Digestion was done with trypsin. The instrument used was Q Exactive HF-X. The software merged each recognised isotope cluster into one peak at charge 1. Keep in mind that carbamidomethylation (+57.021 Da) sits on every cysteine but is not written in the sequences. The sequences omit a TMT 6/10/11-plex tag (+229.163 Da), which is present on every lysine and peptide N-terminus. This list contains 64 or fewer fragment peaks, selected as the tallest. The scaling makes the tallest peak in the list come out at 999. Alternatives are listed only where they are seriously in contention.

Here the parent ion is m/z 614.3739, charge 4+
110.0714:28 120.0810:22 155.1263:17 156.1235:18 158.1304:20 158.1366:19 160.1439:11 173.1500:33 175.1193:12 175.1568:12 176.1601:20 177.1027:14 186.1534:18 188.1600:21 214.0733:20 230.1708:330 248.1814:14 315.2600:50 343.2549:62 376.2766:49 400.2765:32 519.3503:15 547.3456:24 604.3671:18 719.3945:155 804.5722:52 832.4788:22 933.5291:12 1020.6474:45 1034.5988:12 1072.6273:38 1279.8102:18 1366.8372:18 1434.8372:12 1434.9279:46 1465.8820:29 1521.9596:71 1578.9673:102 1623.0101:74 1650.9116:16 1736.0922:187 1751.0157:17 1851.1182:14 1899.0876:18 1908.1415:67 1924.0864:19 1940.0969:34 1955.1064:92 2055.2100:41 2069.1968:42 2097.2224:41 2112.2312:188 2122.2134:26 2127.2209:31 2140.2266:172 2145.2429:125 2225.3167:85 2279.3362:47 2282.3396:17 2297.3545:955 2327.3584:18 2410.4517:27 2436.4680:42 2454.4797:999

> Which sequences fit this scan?
#1 LGFGDLTSGKSEAKK [confident, 99%]

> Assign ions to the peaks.
2454.4797 = precursor; 230.1708 = whole tag; 2112.2312 = y14; 1736.0922 = y10; 719.3945 = b5; 1623.0101 = y9; 1521.9596 = y8; 1908.1415 = y12; 343.2549 = b1; 804.5722 = y3; 315.2600 = a1; 376.2766 = y1; 1434.9279 = y7; 1020.6474 = y5; 2055.2100 = y13; 400.2765 = b2; 547.3456 = b3; 120.0810 = imm. F; 832.4788 = b6; 604.3671 = b4; 1650.9116 = b12; 519.3503 = a3; 1851.1182 = y11; 933.5291 = b7; 1434.8372 = b10

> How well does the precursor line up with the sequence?
The computed m/z is 614.3739; the error is therefore 0.0 ppm.

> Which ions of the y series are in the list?
y1, y3, y5, y7, y8, y9, y10, y11, y12, y13 and y14.